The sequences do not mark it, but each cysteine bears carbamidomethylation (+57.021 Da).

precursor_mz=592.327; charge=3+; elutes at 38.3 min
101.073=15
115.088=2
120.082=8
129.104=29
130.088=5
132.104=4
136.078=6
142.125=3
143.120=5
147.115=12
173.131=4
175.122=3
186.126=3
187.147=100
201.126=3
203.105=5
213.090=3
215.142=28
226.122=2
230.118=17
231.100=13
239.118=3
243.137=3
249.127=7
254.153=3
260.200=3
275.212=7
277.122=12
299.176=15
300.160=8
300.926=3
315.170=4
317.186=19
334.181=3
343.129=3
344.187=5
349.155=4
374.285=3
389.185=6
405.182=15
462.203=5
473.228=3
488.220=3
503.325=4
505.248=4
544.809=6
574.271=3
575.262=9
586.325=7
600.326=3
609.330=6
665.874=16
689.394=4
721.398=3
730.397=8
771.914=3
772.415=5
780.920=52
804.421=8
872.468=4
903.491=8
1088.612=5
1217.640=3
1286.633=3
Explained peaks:
ion	m/z
y_1	147.115
y_2	275.212
y_3	374.285
y_4	503.325
y_6	689.394
y_7	804.421
y_8	903.491
y_10	1088.612
y_10++	544.809
y_11++	609.330
y_12++	665.874
y_13++	730.397
y_14++	780.920
b_2	215.142
y_1-H2O	129.104
y_1-NH3	130.088
y_11-H2O++	600.326
y_13-H2O++	721.398
y_14-H2O++	771.914
a_2	187.147
precursor-H2O+++	586.325
internal GK	186.126
internal TE-CO	203.105
internal TE-H2O	213.090
internal TE	231.100
internal EL	243.137
internal LEG	300.160
internal EGK	315.170
internal LTE	344.187
internal TELE	473.228
y_14-H2O++ iso1	772.415
Putative peptide: TLTELEGKVDADEVKK - 99%
PTMs: none
Theoretical neutral mass: 1773.9360 Da
Intensity explained: 65%
Protein's organism: Carnobacterium divergens
Measured neutral mass: 1773.959 Da
Stretches of unproven order: T1-L2, G7-K8, A11-D12

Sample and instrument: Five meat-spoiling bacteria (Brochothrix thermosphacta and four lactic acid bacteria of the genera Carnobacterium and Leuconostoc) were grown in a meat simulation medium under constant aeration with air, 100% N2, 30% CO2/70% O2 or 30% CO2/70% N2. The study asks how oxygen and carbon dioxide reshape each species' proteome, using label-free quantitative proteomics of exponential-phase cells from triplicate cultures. Conditions of this sample: material: bacterial cells; medium: meat simulation medium; time: exponential growth phase. Digest: trypsin. Run on Q Exactive HF-X, fragmented with HCD.